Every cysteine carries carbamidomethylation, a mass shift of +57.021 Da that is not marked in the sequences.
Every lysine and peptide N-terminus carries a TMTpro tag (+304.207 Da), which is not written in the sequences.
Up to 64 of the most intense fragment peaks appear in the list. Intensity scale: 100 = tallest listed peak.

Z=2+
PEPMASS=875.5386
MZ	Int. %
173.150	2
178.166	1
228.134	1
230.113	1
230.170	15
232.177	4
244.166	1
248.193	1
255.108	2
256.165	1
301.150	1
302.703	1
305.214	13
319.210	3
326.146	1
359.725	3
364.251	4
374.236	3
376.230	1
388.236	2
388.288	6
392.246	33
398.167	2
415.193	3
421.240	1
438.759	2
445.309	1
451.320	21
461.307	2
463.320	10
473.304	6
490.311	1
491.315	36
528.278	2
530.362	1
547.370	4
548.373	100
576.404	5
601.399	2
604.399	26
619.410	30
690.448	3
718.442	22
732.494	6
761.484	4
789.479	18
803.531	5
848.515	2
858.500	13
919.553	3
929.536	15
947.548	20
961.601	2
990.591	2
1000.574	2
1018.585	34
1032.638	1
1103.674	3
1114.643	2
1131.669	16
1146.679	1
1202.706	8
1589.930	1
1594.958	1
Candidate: SVINASAAIAPK (very strong)
Modifications: only the fixed ones
Formula: C66[13C]14H138N16[15N]4O22
Mass error: -1.1 ppm
Share of listed intensity explained: 87%
Cleavages seen: 10 of 11
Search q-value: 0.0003
Protein match: Cytochrome P450 4F2 (CYP4F2, P78329)
Position in protein: 109-120
Protein's organism: Homo sapiens
Observed mass: 1749.063 Da
Order taken from the database: S6-A7
Fragment annotation:
- y1, 451.32
- y2, 548.37
- y3, 619.41
- y4, 732.49
- y5, 803.53
- y7, 961.60
- y8, 1032.64
- y9, 1146.68
- b1, 392.25
- b2, 491.32
- b3, 604.40
- b4, 718.44
- b5, 789.48
- b7, 947.55
- b8, 1018.59
- b9, 1131.67
- b10, 1202.71
- y2-H2O, 530.36
- y3-H2O, 601.40
- b2-H2O, 473.30
- b6-H2O, 858.50
- b7-H2O, 929.54
- b8-H2O, 1000.57
- b9-NH3, 1114.64
- a1, 364.25
- a2, 463.32
- a3, 576.40
- a4, 690.45
- a5, 761.48
- a7, 919.55
- a8, 990.59
- a9, 1103.67
- int. IN, 228.13
- int. ASA, 230.11
- int. AAI, 256.17
- int. ASAA, 301.15
- cleaved tag, 305.21

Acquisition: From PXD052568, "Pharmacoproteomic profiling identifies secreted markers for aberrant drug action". The sample under study is from Homo sapiens. Conditions of this sample: strain: HepaRG. enzyme=trypsin.